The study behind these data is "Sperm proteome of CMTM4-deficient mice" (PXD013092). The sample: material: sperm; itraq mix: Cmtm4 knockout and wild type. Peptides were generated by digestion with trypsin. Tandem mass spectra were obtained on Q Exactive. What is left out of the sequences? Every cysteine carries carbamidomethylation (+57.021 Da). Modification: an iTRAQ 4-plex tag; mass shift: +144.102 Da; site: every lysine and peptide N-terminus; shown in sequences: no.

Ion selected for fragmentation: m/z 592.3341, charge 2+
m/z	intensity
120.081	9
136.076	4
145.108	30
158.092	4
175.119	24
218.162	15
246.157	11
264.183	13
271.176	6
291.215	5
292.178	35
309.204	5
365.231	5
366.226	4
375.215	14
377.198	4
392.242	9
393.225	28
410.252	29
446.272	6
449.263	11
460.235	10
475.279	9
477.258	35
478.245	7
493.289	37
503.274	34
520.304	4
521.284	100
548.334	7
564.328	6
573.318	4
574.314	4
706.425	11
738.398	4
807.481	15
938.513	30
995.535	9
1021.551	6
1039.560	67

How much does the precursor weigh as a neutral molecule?
Neutral mass = 2 × (m/z − 1.00728) = 1182.654 Da.

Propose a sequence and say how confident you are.
TMTLFSALR, probability 99%

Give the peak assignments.
120.081: imm F
145.108: intact tag
158.092: y1-NH3
175.119: y1
218.162: a1
246.157: b1
271.176: y2-NH3
377.198: b2
446.272: y4
460.235: b3-H2O
478.245: b3
573.318: b4-H2O
706.425: y6
738.398: b5
938.513: y8

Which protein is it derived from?
Cytoplasmic dynein 1 heavy chain 1 (Dync1h1, Q9JHU4), residues 2600 to 2608.

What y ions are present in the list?
y1, y4, y6 and y8.

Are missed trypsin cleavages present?
Zero.

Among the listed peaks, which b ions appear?
b1, b2, b3 and b5.